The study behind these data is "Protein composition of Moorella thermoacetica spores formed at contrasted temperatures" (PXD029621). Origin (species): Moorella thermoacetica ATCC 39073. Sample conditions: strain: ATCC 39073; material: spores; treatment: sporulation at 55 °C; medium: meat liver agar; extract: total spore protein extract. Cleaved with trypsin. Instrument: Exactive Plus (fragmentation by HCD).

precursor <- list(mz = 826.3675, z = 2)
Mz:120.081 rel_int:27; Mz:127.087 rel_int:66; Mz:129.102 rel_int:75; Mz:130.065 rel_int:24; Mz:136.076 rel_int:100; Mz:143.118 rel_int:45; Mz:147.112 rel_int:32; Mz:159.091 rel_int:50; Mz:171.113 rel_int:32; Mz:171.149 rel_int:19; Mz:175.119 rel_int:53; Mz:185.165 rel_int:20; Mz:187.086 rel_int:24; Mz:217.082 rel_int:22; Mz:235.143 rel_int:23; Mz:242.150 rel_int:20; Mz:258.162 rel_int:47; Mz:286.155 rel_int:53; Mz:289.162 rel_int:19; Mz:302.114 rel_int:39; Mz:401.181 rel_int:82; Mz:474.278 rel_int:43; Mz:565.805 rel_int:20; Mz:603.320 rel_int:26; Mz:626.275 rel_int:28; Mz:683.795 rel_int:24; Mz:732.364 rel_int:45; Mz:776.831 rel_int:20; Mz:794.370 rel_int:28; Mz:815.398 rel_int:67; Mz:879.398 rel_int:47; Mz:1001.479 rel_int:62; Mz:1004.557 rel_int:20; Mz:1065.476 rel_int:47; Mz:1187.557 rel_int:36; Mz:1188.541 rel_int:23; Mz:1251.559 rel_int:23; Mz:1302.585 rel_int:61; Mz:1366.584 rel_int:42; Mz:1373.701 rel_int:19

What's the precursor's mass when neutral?
Evaluating 2 × (m/z − 1.00728) gives 1650.720 Da.

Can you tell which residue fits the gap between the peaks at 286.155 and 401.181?
Peak-to-peak difference 115.026; matches aspartate (D), residue mass 115.027.

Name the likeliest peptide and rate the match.
VWDWWM(+15.99)EEGKNR
Reliability: almost certain

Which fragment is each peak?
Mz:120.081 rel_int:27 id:n/a; Mz:127.087 rel_int:66 id:n/a; Mz:129.102 rel_int:75 id:n/a; Mz:130.065 rel_int:24 id:n/a; Mz:136.076 rel_int:100 id:n/a; Mz:143.118 rel_int:45 id:n/a; Mz:147.112 rel_int:32 id:n/a; Mz:159.091 rel_int:50 id:imm. W; Mz:171.113 rel_int:32 id:n/a; Mz:171.149 rel_int:19 id:n/a; Mz:175.119 rel_int:53 id:y1; Mz:185.165 rel_int:20 id:n/a; Mz:187.086 rel_int:24 id:n/a; Mz:217.082 rel_int:22 id:n/a; Mz:235.143 rel_int:23 id:n/a; Mz:242.150 rel_int:20 id:n/a; Mz:258.162 rel_int:47 id:a2; Mz:286.155 rel_int:53 id:b2; Mz:289.162 rel_int:19 id:y2; Mz:302.114 rel_int:39 id:internal WD; Mz:401.181 rel_int:82 id:b3; Mz:474.278 rel_int:43 id:y4; Mz:565.805 rel_int:20 id:n/a; Mz:603.320 rel_int:26 id:y5; Mz:626.275 rel_int:28 id:n/a; Mz:683.795 rel_int:24 id:y10²⁺; Mz:732.364 rel_int:45 id:y6; Mz:776.831 rel_int:20 id:y11²⁺; Mz:794.370 rel_int:28 id:prec-CH4SO²⁺; Mz:815.398 rel_int:67 id:y7-CH4SO; Mz:879.398 rel_int:47 id:y7; Mz:1001.479 rel_int:62 id:y8-CH4SO; Mz:1004.557 rel_int:20 id:n/a; Mz:1065.476 rel_int:47 id:y8; Mz:1187.557 rel_int:36 id:y9-CH4SO; Mz:1188.541 rel_int:23 id:n/a; Mz:1251.559 rel_int:23 id:y9; Mz:1302.585 rel_int:61 id:y10-CH4SO; Mz:1366.584 rel_int:42 id:y10; Mz:1373.701 rel_int:19 id:n/a